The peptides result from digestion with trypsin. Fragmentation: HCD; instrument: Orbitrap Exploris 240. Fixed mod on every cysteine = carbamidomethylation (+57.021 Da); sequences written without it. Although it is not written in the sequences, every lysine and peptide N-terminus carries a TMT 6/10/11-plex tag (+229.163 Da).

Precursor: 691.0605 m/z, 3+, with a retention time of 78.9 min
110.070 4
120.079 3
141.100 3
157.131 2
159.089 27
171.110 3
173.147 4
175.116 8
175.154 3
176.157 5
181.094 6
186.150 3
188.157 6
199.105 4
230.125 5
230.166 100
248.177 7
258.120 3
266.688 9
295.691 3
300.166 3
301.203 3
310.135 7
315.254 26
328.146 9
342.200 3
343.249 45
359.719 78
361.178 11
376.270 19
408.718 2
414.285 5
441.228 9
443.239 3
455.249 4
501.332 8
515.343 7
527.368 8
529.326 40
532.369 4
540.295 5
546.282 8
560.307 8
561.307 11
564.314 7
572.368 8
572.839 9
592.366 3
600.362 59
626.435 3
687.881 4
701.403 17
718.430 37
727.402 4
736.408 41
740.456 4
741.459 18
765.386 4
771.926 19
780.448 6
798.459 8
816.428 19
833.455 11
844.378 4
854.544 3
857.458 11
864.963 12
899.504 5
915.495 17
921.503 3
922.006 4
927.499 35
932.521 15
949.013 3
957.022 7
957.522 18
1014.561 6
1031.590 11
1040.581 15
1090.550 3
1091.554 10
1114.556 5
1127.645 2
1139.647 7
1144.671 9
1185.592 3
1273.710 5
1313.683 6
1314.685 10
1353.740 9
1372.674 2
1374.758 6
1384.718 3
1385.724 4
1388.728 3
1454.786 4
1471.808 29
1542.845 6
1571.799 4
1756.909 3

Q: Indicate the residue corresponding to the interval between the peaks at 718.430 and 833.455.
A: With a residue mass of 115.027, asparagine (N) with deamidation matches the gap of 115.025.

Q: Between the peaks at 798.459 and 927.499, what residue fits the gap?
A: The interval measures 129.040 and matches glutamate (E), residue mass 129.043.

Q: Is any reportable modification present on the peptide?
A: The answer is yes: deamidation on N10.

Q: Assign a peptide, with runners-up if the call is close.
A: LWAPTELVVN(deam)GERK
P(correct): 0.99

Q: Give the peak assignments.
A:
230.166,intact tag
359.719,y4^2+
600.362,b3
343.249,b1
736.408,y11^2+
529.326,b2
718.430,y4
927.499,b6
1471.808,y11
159.089,W immonium
315.254,a1
771.926,y12^2+
376.270,y1
816.428,y5-NH3
915.495,y6-NH3
701.403,y4-NH3
932.521,y6
1040.581,b7
864.963,y13^2+
1031.590,y7
833.455,y5
328.146,PTE internal
441.228,PTEL internal
1144.671,y8
1353.740,b10
266.688,y2^2+
572.839,y8^2+
501.332,a2
798.459,b5
572.368,a3
1139.647,b8
310.135,PTE-H2O internal
515.343,y2-NH3
780.448,b5-H2O
1014.561,y7-NH3
1542.845,y12
1374.758,y10
181.094,PT-H2O internal
899.504,a6
230.125,WA-CO internal
540.295,PTELV internal
1273.710,y9
532.369,y2
199.105,PT internal
1454.786,y11-NH3
687.881,y10^2+
727.402,y11-H2O^2+
258.120,WA internal
171.110,PT-CO internal
1127.645,y8-NH3
408.718,y5-NH3^2+

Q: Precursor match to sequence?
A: That is an error of -13.6 ppm, since the calculated m/z is 691.0699.

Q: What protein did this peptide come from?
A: Trans-1,2-dihydrobenzene-1,2-diol dehydrogenase (Dhdh, Q9DBB8), residues 252 to 265 (shared; other genes: 1).